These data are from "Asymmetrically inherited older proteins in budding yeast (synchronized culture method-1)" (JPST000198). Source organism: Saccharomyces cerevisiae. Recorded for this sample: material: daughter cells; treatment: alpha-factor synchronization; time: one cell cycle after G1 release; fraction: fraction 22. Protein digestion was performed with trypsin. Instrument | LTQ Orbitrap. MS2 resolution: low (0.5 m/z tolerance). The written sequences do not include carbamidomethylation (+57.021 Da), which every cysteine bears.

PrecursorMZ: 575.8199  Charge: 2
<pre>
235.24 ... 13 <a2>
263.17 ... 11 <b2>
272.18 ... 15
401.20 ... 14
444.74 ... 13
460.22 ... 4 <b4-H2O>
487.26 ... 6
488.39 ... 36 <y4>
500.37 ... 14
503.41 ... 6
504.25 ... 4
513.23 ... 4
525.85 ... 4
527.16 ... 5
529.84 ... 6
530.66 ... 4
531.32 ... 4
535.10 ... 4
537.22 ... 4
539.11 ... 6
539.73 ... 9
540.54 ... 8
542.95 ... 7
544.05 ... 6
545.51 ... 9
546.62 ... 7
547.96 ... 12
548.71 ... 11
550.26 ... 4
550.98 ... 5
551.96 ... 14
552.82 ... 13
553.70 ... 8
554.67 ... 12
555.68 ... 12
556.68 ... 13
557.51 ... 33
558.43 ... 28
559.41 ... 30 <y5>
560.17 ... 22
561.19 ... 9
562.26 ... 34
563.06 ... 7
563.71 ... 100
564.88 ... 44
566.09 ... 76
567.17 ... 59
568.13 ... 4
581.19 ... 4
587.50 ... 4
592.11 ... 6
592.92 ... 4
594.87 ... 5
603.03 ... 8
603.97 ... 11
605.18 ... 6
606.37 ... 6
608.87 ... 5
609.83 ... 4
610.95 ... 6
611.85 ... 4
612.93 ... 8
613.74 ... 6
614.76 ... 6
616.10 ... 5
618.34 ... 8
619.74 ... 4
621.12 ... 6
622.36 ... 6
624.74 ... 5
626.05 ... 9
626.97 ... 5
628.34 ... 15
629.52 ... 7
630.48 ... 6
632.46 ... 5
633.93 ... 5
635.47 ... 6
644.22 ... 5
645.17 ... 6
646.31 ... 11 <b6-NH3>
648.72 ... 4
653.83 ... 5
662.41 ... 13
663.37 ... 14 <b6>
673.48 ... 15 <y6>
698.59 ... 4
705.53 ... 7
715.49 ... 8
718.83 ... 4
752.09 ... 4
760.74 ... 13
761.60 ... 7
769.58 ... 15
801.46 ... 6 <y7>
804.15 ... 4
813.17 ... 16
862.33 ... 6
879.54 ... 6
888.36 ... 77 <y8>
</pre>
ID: YVSQNAPLPR(+6)
Reliability: 99%
Next best: none
PTMs: a heavy SILAC label on R10 | Chemical formula: C45[13C]6H81N15O15 | Precursor mass error: +1.3 ppm | Bond coverage: 5 of 9 | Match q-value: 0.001 | Protein match: Kelch repeat-containing protein 3 (KEL3, Q08979) | Protein's organism: Saccharomyces cerevisiae | Measured neutral mass: 1149.625 Da | Order taken from the database: Y1-V2, P7-R10